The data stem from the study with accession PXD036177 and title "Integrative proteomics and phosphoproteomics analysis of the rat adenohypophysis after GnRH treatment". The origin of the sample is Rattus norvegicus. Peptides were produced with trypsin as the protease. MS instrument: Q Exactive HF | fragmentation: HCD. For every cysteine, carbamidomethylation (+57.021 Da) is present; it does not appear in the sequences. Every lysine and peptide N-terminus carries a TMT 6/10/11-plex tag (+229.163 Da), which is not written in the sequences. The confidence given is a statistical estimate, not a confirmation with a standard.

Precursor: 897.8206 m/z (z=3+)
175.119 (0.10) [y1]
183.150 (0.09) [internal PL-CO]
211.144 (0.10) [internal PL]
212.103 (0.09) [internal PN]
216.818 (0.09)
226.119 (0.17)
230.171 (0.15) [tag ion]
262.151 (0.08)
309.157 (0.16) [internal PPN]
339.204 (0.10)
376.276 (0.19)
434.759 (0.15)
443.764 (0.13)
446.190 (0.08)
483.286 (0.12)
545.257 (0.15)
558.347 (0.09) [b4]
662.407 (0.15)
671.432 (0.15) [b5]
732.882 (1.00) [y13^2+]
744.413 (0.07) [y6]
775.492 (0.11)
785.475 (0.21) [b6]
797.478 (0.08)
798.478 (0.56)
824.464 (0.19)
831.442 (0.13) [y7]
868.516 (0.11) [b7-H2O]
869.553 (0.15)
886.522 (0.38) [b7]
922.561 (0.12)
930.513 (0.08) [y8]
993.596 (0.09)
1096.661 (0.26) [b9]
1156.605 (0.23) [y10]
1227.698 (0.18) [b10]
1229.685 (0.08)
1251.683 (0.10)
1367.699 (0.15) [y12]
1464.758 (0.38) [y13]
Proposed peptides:
#1 AVASLNTPLMPPNPEVSPMEVIR (0.99)
Modified residues: only the fixed ones
Explained intensity: 59%
Backbone bonds with an ion: 12 of 22
Protein's organism: Rattus norvegicus
Precursor neutral mass: 2690.440 Da